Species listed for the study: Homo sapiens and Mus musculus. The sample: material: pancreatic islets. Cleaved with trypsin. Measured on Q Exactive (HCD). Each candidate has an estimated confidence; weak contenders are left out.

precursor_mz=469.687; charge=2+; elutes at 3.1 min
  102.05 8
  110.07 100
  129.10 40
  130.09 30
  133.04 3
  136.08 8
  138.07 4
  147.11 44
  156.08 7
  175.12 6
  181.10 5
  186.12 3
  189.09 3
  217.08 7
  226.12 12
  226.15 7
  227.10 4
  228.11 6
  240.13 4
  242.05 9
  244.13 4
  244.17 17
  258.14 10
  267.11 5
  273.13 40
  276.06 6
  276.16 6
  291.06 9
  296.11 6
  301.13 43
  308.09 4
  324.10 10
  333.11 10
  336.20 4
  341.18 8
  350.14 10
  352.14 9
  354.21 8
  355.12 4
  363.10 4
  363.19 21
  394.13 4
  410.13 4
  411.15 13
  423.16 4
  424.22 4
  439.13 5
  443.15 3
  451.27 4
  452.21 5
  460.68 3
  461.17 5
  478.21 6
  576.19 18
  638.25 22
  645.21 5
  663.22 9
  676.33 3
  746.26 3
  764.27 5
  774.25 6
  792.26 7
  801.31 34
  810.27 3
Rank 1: HYC[Carbamidomethyl]DSEK
Certainty: 99%
Formula: C38H55N11O15S; Share of listed intensity explained: 71%; Measured neutral mass: 937.359 Da; Residues the ladder does not order: none
Assignments: {"immonium E": 102.05, "immonium H": 110.07, "y1-H2O": 129.10, "y1-NH3": 130.09, "immonium C(cam)": 133.04, "immonium Y": 136.08, "y1": 147.11, "internal SE-CO": 189.09, "internal SE": 217.08, "y2-H2O": 258.14, "a2": 273.13, "internal C[Carbamidomethyl]D": 276.06, "y2": 276.16, "internal YC[Carbamidomethyl]-CO": 296.11, "b2": 301.13, "internal YC[Carbamidomethyl]": 324.10, "internal C[Carbamidomethyl]DS": 363.10, "y3": 363.19, "internal YC[Carbamidomethyl]D": 439.13, "b3-H2O": 443.15, "p-H2O²⁺": 460.68, "y4": 478.21, "b4": 576.19, "y5": 638.25, "b5-H2O": 645.21, "b5": 663.22, "a6": 764.27, "b6-H2O": 774.25, "b6": 792.26, "y6": 801.31}